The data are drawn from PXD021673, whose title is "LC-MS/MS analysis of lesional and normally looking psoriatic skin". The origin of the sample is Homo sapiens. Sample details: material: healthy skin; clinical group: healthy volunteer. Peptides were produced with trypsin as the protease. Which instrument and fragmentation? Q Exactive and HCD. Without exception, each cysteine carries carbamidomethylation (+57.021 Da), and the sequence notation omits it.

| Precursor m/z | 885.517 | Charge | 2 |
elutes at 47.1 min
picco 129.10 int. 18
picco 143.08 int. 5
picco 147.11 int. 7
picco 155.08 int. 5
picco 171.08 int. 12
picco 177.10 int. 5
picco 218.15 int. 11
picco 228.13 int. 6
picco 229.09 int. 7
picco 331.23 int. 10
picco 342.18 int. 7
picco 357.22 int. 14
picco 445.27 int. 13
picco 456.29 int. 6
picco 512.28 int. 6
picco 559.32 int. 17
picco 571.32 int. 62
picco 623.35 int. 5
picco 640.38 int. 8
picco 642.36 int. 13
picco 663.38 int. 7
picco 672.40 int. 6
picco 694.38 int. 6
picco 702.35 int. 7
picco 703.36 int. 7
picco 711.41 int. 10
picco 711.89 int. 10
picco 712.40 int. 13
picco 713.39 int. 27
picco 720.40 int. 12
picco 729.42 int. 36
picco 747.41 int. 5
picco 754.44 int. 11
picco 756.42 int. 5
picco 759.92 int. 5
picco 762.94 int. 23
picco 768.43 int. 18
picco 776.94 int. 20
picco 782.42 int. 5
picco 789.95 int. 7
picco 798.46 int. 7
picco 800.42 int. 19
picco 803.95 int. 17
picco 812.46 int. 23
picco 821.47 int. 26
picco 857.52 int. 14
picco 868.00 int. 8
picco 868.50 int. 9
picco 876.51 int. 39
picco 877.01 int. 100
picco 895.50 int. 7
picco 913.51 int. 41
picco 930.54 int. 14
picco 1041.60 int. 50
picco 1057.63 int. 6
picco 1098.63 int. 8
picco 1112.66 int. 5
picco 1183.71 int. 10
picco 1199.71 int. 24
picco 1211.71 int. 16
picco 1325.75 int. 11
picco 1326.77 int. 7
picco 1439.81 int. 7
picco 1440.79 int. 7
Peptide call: ISRVDAASLKGLNNLAK, 0.99
Mods: none
Elemental formula: C76H136N24O24
Calculated mass: 1769.0159 Da
Matched intensity: 78%
Backbone bonds with an ion: 14 of 16
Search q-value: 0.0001
Protein: Decorin (DCN, P07585)
Protein positions: 233-249
Residues whose order the peaks leave open: I1-R3
Peaks accounted for:
ion	m/z
y1	147.11
y2	218.15
y3	331.23
y4	445.27
y5	559.32
y6	672.40
y7	729.42
y8	857.52
y10	1057.63
y12	1199.71
b3	357.22
b4	456.29
b5	571.32
b6	642.36
b7	713.39
b8	800.42
b9	913.51
b10	1041.60
b11	1098.63
b12	1211.71
b13	1325.75
b13++	663.38
b14	1439.81
b14++	720.40
b15++	776.94
b16++	812.46
y1-H2O	129.10
y7-NH3	712.40
b8-H2O	782.42
b9-H2O	895.50
b14-NH3++	711.89
b15-NH3++	768.43
b16-NH3++	803.95
a12	1183.71
p-H2O++	876.51
p-NH3++	877.01
int. AA	143.08
int. LN	228.13
int. NN	229.09
int. LNN	342.18